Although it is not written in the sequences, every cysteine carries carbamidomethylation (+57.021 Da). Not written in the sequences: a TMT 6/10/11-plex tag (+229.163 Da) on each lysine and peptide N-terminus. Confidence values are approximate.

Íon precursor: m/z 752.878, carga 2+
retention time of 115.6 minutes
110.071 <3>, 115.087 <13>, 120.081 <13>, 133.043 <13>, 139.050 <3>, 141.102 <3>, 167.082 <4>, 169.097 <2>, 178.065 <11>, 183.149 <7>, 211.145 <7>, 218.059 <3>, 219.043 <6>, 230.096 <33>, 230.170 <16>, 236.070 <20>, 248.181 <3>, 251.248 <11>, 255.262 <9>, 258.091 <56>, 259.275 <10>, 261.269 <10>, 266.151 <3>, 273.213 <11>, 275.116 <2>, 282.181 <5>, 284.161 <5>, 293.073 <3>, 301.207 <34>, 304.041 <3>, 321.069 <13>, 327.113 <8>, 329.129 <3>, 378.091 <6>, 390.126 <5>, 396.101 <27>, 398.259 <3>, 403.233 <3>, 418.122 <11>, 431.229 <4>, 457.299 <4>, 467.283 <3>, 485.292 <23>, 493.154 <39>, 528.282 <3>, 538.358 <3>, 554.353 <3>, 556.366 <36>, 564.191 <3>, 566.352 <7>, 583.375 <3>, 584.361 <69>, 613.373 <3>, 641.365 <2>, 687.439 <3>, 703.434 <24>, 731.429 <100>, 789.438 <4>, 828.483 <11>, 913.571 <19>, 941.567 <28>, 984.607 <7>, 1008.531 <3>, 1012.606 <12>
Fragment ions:
imm. F	120.081
imm. C(cam)	133.043
internal-AP-CO	141.102
internal-AP	169.097
internal-PL-CO	183.149
internal-PL	211.145
y2-H2O	218.059
internal-PC-CO	230.096
tag ion	230.170
y2	236.070
internal-PC	258.091
internal-PSV-H2O	266.151
a1	273.213
internal-PLA	282.181
internal-PSV	284.161
internal-CC-CO	293.073
b1	301.207
internal-CC	321.069
internal-APC	329.129
y3-H2O	378.091
y3	396.101
b2	398.259
internal-PCC	418.122
internal-PSVF	431.229
a3	457.299
b3-H2O	467.283
b3	485.292
y4	493.154
internal-PSVFP	528.282
a4	556.366
y5	564.191
b4-H2O	566.352
b4	584.361
internal-PSVFPL	641.365
a5	703.434
b5	731.429
b6	828.483
a7	913.571
b7	941.567
a8	984.607
b8	1012.606
Putative IDs:
1. APSVFPLAPCCG (99%)
Elemental formula: C64[13C]4H106N15[15N]O18S2 | Theoretical neutral mass: 1503.7417 Da | Matched intensity: 84% | Backbone bonds with an ion: 10 of 11 | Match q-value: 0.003 | Termini: one end was not made by the enzyme | Residues the ladder does not order: C11-G12

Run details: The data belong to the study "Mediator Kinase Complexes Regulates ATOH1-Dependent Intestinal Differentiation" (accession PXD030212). The sample comes from Mus musculus. The study asks how the Mediator kinases CDK8 and CDK19 control intestinal secretory cell differentiation. Mouse small intestinal organoids lacking both kinases were compared with wild-type organoids by phospho-proteomics, and Mediator and SWI/SNF interactors were identified by immunoprecipitation (MED1, MED12, ARID1A, IgG controls). The one deposited run is a TMT-multiplexed mix of conditions. Sample details: material: small intestinal organoids. Digest: trypsin. Spectrometer: Orbitrap Exploris 480.